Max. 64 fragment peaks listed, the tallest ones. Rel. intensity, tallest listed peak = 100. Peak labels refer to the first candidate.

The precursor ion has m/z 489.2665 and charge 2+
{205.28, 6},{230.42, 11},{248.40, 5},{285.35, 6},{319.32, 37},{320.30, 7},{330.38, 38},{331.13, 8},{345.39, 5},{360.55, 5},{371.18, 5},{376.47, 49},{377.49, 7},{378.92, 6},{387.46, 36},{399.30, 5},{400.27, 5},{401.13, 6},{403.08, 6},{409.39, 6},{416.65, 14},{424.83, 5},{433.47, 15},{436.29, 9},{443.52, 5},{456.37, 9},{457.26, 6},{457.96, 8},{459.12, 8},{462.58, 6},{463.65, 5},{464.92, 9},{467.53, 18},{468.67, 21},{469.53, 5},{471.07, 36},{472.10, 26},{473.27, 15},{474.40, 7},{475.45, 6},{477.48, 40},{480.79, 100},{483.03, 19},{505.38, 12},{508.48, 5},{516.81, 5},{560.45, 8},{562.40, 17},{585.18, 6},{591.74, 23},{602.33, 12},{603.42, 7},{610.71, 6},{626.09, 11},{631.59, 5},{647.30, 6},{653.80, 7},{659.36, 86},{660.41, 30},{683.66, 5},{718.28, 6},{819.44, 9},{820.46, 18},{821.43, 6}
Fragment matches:
376.47  y1
505.38  y2
562.40  y3
659.36  y4
330.38  y4++
387.46  y5++
205.28  b2
319.32  b3
602.33  b6
399.30  b4-NH3
456.37  b5-NH3
377.49  y1 isotope
660.41  y4 isotope
Candidate: FGNPGEK[+229.1629]
Confidence: 95%
Modifications: a TMT 6/10/11-plex tag on K7
Mass error: +0.4 ppm
Observed mass: 976.518 Da
Order not fixed by the main ion series: F1-G2

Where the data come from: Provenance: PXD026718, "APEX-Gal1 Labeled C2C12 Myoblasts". Species: Mus musculus. The study looks for cell-surface interaction partners of the glycan binding protein galectin-1 in mouse myoblasts, since these interactions influence myogenic differentiation. A proximity labeling (APEX) galectin-1 construct biotinylated nearby proteins, which were enriched on streptavidin and quantified by TMT-multiplexed LC-MS/MS. Sample details: strain: C2C12; material: myoblast cells; treatment: APEX-galectin-1 proximity labeling; extract: streptavidin enrichment of biotinylated proteins. Proteins were digested with trypsin. Instrument: Orbitrap Fusion (fragmentation by CID). Fragment masses are of low resolution, good to about 0.5 m/z.